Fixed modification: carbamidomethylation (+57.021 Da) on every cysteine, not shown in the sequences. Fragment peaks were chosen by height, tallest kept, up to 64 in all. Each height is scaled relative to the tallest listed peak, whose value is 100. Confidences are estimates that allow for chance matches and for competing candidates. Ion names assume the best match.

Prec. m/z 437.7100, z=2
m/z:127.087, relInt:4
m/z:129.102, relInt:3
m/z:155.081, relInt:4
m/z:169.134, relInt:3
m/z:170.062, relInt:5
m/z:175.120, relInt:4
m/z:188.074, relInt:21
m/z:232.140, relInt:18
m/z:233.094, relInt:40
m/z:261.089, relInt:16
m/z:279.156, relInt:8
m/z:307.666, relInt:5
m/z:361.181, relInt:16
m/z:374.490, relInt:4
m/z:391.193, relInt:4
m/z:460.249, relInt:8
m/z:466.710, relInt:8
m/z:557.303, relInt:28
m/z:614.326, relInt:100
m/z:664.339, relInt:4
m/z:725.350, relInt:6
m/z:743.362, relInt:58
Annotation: 127.087 internal-GP-CO, 155.081 internal-GP, 175.120 y1, 232.140 y2, 233.094 a2, 261.089 b2, 279.156 y5++, 307.666 y6++, 361.181 y3, 460.249 y4, 557.303 y5, 614.326 y6, 725.350 y7-H2O, 743.362 y7
Likeliest peptide: MEGPVEGR
Certainty: strong, 90%
Monoisotopic mass: 873.4015 Da | Error: +4.6 ppm | Bond coverage: 7 of 7 | Protein match: Receptor-type tyrosine-protein phosphatase-like N (PTPRN, Q16849) | Position in protein: 389-396 | Observed mass: 873.405 Da

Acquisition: The origin of the sample is Homo sapiens. MS2 fragmentation method: HCD.